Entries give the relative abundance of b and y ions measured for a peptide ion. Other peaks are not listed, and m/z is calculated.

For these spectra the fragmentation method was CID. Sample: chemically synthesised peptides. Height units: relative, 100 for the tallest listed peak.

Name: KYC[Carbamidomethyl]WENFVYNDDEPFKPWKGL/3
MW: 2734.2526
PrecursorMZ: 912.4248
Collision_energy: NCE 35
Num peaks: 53
292.166 4 b2
317.218 17 y3
319.641 4 b4++
364.726 4 y6++
384.163 8 b5++
438.261 4 y7++
452.196 8 b3
486.787 48 y8++
503.298 10 y4
514.718 15 b7++
551.308 31 y9++
564.253 10 b8++
600.350 96 y5
608.822 25 y10++
638.276 17 b4
645.784 4 b9++
666.335 21 y11++
702.806 12 b10++
723.357 33 y12++
728.445 31 y6
760.319 15 b11++
767.318 42 b5
804.888 29 y13++
817.833 15 b12++
854.422 31 y14++
875.514 31 y7
881.361 56 b6
882.354 46 b13++
927.957 10 y15++
930.880 8 b14++
972.567 83 y8
984.978 19 y16++
1004.415 15 b15++
1028.429 48 b7
1049.500 17 y17++
1068.462 33 b16++
1101.609 17 y9
1116.988 6 b17++
1127.498 94 b8
1142.539 33 y18++
1210.028 19 b18++
1216.636 19 y10
1222.554 56 y19++
1290.561 38 b9
1302.586 6 b20++
1304.086 100 y20++
1331.663 17 y11
1404.604 10 b10
1445.706 21 y12
1519.631 17 b11
1608.769 10 y13
1634.658 27 b12
1763.701 27 b13

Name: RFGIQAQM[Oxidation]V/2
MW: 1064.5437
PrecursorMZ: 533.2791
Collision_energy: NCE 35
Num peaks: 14
265.122 21 y2
304.177 2 b2
361.198 2 b3
393.180 8 y3
401.222 5 b7++
464.217 14 y4
474.282 100 b4
592.276 10 y5
602.341 23 b5
673.378 13 b6
705.360 1 y6
762.381 2 y7
801.437 35 b7
948.472 3 b8

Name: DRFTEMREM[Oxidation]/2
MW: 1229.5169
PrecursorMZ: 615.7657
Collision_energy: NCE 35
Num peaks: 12
272.135 3 b2
451.197 1 y3
468.721 6 b7++
520.251 3 b4
533.243 15 b8++
558.252 100 y8++
582.237 22 y4
649.294 23 b5
711.280 3 y5
780.334 4 b6
812.328 5 y6
959.396 7 y7

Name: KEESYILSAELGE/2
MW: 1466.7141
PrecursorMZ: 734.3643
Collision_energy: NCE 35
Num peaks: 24
318.166 16 y3
387.187 3 b3
447.209 10 y4
474.219 3 b4
475.745 2 b8++
511.264 1 b9++
518.246 15 y5
575.785 19 b10++
605.278 58 y6
632.327 19 b11++
637.283 23 b5
660.838 24 b12++
718.362 52 y7
750.367 57 b6
831.446 21 y8
863.451 100 b7
950.483 32 b8
994.509 4 y9
1021.520 27 b9
1081.541 3 y10
1150.563 47 b10
1210.584 1 y11
1263.647 29 b11
1320.668 7 b12

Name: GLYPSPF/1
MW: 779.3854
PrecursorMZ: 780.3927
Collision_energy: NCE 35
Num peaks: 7
263.139 41 y2
334.176 5 b3
350.171 3 y3
447.224 100 y4
518.261 18 b5
610.287 17 y5
615.314 2 b6

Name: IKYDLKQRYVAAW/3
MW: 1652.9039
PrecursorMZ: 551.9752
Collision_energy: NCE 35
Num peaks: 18
205.097 12 y1
242.186 3 b2
276.134 4 y2
405.250 2 b3
520.277 12 b4
523.311 2 b8++
567.825 35 y9++
604.843 5 b9++
625.338 3 y10++
633.361 4 b5
654.377 12 b10++
689.896 15 b11++
706.870 44 y11++
725.414 100 b12++
761.456 1 b6
770.917 6 y12++
893.463 2 y7
1208.679 2 b9

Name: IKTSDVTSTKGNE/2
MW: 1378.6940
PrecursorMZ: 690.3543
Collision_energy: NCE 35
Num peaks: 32
242.186 18 b2
262.103 2 y2
318.153 2 y6++
319.125 2 y3
343.234 5 b3
368.677 2 y7++
373.208 9 b7++
418.211 2 y8++
430.266 6 b4
447.220 13 y4
467.248 1 b9++
475.725 3 y9++
531.295 12 b10++
545.293 34 b5
548.267 13 y5
559.806 7 b11++
569.765 2 y11++
616.828 62 b12++
633.812 24 y12++
635.299 31 y6
644.361 34 b6
736.347 53 y7
745.409 18 b7
832.441 8 b8
835.416 45 y8
933.489 16 b9
950.443 16 y9
1037.475 32 y10
1061.584 19 b10
1118.605 5 b11
1138.522 100 y11
1232.648 4 b12

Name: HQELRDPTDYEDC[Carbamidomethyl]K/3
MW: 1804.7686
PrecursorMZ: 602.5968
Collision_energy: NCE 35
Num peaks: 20
266.125 3 b2
307.143 25 y2
390.193 16 b6++
395.167 3 b3
422.170 2 y3
489.244 2 b8++
514.206 3 y8++
546.757 28 b9++
551.213 3 y4
628.289 3 b10++
692.810 7 b11++
706.312 11 y11++
714.276 14 y5
750.323 100 b12++
770.833 21 y12++
779.379 5 b6
829.303 2 y6
830.339 6 b13++
834.862 29 y13++
1027.404 9 y8

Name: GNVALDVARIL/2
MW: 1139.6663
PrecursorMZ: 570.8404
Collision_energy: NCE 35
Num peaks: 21
172.072 1 b2
245.186 16 y2
271.140 6 b3
286.200 2 y5++
342.177 8 b4
343.713 3 y6++
400.255 2 y7++
401.287 22 y3
448.751 93 b9++
455.261 18 b5
472.324 26 y4
485.308 12 y9++
505.293 100 b10++
542.330 63 y10++
669.357 12 b7
686.420 23 y6
740.394 11 b8
799.504 33 y7
870.541 14 y8
896.495 46 b9
1009.579 14 b10